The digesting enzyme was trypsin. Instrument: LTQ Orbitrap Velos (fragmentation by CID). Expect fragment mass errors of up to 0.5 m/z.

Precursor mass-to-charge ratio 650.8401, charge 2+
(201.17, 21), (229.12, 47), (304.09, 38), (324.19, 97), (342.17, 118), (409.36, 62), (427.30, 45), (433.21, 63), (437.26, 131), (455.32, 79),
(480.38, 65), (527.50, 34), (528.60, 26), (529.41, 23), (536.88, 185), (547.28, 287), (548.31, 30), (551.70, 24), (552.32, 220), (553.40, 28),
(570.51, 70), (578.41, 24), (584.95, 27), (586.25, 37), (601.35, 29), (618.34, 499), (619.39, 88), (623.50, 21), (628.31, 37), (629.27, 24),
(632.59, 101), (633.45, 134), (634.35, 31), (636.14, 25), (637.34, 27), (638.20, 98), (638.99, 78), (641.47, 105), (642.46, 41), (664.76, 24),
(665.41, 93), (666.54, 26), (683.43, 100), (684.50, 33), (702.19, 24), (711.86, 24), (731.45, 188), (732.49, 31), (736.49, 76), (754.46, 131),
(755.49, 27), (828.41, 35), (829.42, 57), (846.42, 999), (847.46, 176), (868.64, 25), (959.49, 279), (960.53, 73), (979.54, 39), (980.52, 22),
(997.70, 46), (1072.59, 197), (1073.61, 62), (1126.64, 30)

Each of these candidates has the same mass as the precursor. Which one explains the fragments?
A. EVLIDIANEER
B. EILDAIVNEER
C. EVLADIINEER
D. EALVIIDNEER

The answer is A.

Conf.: 0.99
Peak assignments:
201.17	a2
229.12	b2
304.09	y2
324.19	b3-H2O
342.17	b3
427.30	a4
433.21	y3
437.26	b4-H2O
455.32	b4
480.38	y8++
536.88	y9++
547.28	y4
548.31	y4 iso1
552.32	b5-H2O
553.40	b5-H2O iso1
601.35	y5-NH3
618.34	y5
619.39	y5 iso1
665.41	b6-H2O
666.54	b6-H2O iso1
683.43	b6
684.50	b6 iso1
731.45	y6
732.49	y6 iso1
736.49	b7-H2O
754.46	b7
755.49	b7 iso1
828.41	y7-H2O
829.42	y7-NH3
846.42	y7
847.46	y7 iso1
868.64	b8
959.49	y8
960.53	y8 iso1
979.54	b9-H2O
1072.59	y9
1073.61	y9 iso1
1126.64	b10